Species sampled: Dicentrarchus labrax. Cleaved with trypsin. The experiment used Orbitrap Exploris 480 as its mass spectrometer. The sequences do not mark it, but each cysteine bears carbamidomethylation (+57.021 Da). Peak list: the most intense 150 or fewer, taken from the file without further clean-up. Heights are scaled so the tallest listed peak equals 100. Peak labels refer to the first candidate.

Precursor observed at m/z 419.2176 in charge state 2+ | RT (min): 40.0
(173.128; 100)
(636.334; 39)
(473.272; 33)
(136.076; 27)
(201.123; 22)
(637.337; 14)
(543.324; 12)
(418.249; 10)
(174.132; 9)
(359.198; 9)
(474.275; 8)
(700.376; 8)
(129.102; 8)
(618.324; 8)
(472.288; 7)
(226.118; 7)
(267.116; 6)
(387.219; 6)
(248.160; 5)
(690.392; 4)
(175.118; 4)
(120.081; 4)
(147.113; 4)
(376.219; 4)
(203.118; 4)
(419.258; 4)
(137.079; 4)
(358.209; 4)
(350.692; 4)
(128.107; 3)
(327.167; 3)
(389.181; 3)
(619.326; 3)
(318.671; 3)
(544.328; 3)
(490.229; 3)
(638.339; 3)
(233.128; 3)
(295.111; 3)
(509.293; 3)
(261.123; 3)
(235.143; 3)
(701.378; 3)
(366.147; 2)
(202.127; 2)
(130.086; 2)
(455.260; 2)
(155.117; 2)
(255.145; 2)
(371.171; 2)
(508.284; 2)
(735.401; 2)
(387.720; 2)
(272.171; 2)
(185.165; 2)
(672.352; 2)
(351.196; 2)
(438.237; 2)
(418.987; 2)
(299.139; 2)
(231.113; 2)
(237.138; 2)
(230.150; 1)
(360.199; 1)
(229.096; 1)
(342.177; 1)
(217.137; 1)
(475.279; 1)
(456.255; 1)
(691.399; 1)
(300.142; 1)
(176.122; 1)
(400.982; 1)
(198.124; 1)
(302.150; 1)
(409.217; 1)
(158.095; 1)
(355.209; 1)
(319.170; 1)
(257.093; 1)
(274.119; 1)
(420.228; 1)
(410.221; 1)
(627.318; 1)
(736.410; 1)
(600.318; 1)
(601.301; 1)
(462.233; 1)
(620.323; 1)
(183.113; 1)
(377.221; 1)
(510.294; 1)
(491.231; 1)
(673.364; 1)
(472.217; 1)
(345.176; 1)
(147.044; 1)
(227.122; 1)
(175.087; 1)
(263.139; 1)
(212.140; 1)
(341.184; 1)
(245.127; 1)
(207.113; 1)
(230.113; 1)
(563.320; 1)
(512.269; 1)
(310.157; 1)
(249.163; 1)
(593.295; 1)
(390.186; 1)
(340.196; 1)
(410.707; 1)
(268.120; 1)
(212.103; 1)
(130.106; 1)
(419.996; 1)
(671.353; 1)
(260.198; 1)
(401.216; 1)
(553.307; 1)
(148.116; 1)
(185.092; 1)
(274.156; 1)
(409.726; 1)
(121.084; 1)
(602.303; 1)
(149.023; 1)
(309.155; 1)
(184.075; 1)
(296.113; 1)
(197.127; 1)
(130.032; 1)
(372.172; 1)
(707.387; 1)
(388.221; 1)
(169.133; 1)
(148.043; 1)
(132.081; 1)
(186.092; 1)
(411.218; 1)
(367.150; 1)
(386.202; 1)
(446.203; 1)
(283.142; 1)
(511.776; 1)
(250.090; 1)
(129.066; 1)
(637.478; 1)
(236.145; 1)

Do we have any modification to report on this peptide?
Yes, it carries oxidation on M1.

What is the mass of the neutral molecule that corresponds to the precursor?
First m/z − 1.00728, then × 2: 836.421 Da.

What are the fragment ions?
m/z 175.118: y1 +R
m/z 272.171: y2 +P
m/z 472.288: y4 +LS
m/z 543.324: y5 +A
m/z 690.392: y6 +F
m/z 295.111: b2 +M[+15.9949]F
m/z 366.147: b3 +A
m/z 255.145: y2-17
m/z 342.177: y3-17
m/z 455.260: y4-17
m/z 673.364: y6-17
m/z 231.113: b2-64
m/z 302.150: b3-64
m/z 267.116: a2
m/z 387.219: prec-64^2+
m/z 410.707: prec-17^2+
m/z 120.081: imm F
m/z 121.084: imm F isotope
m/z 176.122: y1 isotope
m/z 268.120: a2 isotope
m/z 296.113: b2 isotope
m/z 367.150: b3 isotope
m/z 387.720: prec-64^2+ isotope
m/z 388.221: prec-64^2+ 2nd isotope
m/z 544.328: y5 isotope
m/z 691.399: y6 isotope

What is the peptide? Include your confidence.
1) M[+15.9949]FALSPR (99%)

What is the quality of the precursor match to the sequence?
Theoretical m/z 419.2180; mass error -1.0 ppm.

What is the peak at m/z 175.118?
m/z 175.118, ion y1, the last residue (R), charge 1+.

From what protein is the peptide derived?
Complement component c3-1 (C3, F8R8R0), residues 150 to 156.